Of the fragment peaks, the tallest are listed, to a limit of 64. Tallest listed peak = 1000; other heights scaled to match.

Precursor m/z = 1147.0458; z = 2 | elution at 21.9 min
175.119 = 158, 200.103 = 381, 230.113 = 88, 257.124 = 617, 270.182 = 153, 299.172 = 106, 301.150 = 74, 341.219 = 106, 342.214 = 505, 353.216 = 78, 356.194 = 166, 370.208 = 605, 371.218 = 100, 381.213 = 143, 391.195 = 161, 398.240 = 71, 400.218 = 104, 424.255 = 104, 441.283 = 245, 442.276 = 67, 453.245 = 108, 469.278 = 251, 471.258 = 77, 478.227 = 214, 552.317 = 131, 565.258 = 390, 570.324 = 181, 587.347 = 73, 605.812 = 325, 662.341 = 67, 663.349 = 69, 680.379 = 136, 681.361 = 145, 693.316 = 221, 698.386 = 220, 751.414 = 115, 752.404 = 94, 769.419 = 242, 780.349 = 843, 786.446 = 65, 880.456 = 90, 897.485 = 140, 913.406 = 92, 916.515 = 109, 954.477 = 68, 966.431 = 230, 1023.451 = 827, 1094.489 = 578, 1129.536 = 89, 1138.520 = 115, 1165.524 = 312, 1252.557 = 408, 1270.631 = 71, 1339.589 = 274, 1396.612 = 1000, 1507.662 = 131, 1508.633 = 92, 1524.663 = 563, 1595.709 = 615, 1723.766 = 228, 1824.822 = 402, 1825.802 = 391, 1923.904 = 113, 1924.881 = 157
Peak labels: 175.119 [y1] | 200.103 [b2] | 230.113 [TQ internal] | 257.124 [b3] | 270.182 [GIV internal] | 299.172 [QGI internal] | 301.150 [TQA internal] | 342.214 [a4] | 370.208 [b4] | 391.195 [y3] | 398.240 [QGIV internal] | 400.218 [VTQA internal] | 441.283 [a5] | 469.278 [b5] | 478.227 [y4] | 552.317 [b6-H2O] | 565.258 [y5] | 570.324 [b6] | 680.379 [b7-H2O] | 681.361 [b7-NH3] | 693.316 [y6] | 698.386 [b7] | 751.414 [b8-H2O] | 769.419 [b8] | 780.349 [y7] | 880.456 [b9-NH3] | 897.485 [b9] | 966.431 [y8] | 1023.451 [y9] | 1094.489 [y10] | 1165.524 [y11] | 1252.557 [y12] | 1270.631 [b14] | 1339.589 [y13] | 1396.612 [y14] | 1524.663 [y15] | 1595.709 [y16] | 1723.766 [y17] | 1824.822 [y18]
Best match: AQGIVTQAQGSSAAGWSQSSSER
Est. probability: 99%
Not ruled out: nothing close
Elemental formula: C93H149N31O37 | Calculated monoisotopic mass: 2292.0731 Da | Explained intensity: 80% | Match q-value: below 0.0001

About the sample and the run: The study covers Cellulophaga lytica and Pseudosulfitobacter pseudonitzschiae. Enzymatic digestion was performed using trypsin. Instrument: Orbitrap Exploris 480 (fragmentation by HCD).